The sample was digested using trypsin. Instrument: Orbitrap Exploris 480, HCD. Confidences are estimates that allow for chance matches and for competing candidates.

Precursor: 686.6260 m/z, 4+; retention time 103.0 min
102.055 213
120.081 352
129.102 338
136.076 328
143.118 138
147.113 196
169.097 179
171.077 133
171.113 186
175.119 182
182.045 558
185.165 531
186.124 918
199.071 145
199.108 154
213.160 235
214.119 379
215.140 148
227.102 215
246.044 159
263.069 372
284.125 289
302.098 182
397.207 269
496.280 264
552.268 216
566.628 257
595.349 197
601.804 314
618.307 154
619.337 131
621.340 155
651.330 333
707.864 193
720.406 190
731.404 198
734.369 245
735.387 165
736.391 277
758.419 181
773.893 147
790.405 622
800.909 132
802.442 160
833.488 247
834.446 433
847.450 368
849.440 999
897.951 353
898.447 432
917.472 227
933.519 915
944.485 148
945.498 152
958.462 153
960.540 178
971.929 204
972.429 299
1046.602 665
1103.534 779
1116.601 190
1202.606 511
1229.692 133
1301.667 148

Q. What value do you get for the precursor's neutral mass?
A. Neutral mass = 4 × (m/z − 1.00728) = 2742.475 Da.

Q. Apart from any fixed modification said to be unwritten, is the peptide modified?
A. No reportable modification.

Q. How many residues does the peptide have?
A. Length: 26 residues.

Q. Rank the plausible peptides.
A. NVVIDHGVVIPEGLVVGEDAELDAKR
ID confidence: highly likely
Not ruled out: n/a

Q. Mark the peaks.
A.
ion	m/z
y1	175.119
y6	731.404
y7	802.442
y8	917.472
y10	1103.534
y10^2	552.268
y11	1202.606
y11^2	601.804
y12	1301.667
y14^2	736.391
y15^2	800.909
y16^2	849.440
y16^3	566.628
b2	214.119
b7	735.387
b8	834.446
b9	933.519
b10	1046.602
a2	186.124
int. GL-CO	143.118
int. GL	171.113
int. VI-CO	185.165
int. PE-CO	199.108
int. VI	213.160
int. PE	227.102
int. PEG	284.125
int. GED	302.098
int. IPEG	397.207
int. PEGLV	496.280
int. PEGLVV	595.349
imm E	102.055
Likely also present: DM(ox)GGTPDLM(ox)FIIDTNKEK, 3+, precursor 686.32. Ions: y1 147.113, b2 263.069, y5 619.337, y6 734.369, y7 847.450, y8 960.540